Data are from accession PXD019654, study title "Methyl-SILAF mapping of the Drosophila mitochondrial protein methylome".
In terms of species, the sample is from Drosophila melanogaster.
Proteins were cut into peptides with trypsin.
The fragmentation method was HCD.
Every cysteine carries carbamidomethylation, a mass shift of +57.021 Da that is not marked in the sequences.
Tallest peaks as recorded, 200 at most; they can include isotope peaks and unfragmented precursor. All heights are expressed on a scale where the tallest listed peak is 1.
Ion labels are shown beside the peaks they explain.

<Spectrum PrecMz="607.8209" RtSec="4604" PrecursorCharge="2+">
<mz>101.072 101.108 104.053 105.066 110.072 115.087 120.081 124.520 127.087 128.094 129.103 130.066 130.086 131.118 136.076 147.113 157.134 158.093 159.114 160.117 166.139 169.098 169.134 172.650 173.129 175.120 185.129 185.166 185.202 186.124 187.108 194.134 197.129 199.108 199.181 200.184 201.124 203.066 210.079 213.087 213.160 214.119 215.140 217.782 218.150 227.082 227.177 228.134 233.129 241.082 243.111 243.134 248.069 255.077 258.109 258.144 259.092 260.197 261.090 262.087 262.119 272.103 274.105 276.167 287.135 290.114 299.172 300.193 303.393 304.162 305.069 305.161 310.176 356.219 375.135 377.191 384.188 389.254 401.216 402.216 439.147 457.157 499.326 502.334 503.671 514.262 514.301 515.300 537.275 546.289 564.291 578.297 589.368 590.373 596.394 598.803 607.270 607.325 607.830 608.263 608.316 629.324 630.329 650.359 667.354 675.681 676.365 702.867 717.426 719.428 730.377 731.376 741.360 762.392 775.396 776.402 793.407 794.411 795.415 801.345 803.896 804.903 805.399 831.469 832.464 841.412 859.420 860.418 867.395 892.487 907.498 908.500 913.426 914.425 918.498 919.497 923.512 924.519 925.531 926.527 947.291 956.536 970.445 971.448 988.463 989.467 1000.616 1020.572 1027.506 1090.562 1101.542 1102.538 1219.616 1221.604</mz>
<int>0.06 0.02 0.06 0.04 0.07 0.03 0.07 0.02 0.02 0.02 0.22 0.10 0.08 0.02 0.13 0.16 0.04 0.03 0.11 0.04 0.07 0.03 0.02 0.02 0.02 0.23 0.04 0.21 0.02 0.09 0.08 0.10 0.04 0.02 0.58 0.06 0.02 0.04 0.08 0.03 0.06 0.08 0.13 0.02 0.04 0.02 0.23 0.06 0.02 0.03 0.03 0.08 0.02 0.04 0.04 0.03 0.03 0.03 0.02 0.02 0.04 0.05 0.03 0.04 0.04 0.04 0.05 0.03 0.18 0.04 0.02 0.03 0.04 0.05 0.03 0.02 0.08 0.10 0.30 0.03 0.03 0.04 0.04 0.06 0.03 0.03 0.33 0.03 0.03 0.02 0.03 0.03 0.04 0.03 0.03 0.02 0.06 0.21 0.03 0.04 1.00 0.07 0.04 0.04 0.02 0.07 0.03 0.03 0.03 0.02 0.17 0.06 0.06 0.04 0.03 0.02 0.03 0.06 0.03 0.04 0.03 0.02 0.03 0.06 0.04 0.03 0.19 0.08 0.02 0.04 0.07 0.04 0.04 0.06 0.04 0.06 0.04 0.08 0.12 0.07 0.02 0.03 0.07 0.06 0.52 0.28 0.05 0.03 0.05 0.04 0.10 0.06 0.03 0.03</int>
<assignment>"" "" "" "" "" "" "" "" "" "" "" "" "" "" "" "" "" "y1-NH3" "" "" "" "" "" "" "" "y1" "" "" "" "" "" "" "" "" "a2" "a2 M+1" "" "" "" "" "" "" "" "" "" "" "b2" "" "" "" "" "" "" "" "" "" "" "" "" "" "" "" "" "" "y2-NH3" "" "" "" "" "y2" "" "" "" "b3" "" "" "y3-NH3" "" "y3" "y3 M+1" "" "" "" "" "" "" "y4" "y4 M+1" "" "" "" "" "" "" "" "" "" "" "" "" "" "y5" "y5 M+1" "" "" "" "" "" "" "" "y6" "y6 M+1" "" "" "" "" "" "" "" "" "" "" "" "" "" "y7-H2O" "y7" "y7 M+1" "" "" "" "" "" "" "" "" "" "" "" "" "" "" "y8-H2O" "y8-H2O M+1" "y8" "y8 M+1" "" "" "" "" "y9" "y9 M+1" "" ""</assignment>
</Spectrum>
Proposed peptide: ILEETDIPER [high]
PTMs: none
Theoretical neutral mass: 1213.6190 Da
Explained intensity: 34%
Bond coverage: 9 of 9
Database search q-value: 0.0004
Protein match: Lon protease homolog, mitochondrial (Lon, Q7KUT2)
Protein positions: 390-399
Protein's organism: Drosophila melanogaster
Precursor neutral mass: 1213.627 Da
Residues the ladder does not order: none